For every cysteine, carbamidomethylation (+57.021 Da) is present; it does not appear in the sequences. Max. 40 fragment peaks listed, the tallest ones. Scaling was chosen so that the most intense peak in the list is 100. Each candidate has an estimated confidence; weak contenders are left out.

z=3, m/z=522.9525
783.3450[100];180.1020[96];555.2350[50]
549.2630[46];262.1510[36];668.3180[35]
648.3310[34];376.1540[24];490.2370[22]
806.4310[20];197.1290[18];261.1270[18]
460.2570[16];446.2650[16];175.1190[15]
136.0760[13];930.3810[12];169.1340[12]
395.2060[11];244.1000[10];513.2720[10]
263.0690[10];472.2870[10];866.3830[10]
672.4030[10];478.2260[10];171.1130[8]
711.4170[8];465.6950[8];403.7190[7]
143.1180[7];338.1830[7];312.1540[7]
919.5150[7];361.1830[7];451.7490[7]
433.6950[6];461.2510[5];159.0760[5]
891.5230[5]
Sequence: KRPFYNIVATDSR
Est. probability: 0.99
Modifications: none
Elemental formula: C70H111N21O20
Calculated monoisotopic mass: 1565.8314 Da
Intensity explained: 31%
Backbone bonds with an ion: 6 of 12
Protein: Small ribosomal subunit protein bS16 (rpsP, Q2SY01)
Peaks accounted for: y1 (175.1190), y2 (262.1510), y4 (478.2260), y5 (549.2630), y6 (648.3310), b6 (806.4310), b6++ (403.7190), b7 (919.5150), b7++ (460.2570), b5-NH3++ (338.1830), b6-NH3++ (395.2060), b7-NH3++ (451.7490), a7 (891.5230), immonium Y (136.0760)

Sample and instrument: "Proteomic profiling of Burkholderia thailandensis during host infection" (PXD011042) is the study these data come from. The study's record names Homo sapiens and Burkholderia thailandensis. Sample details: extract: total lysate (input); fraction: gel band 9. The proteins underwent trypsin digestion. Data acquired on Q Exactive.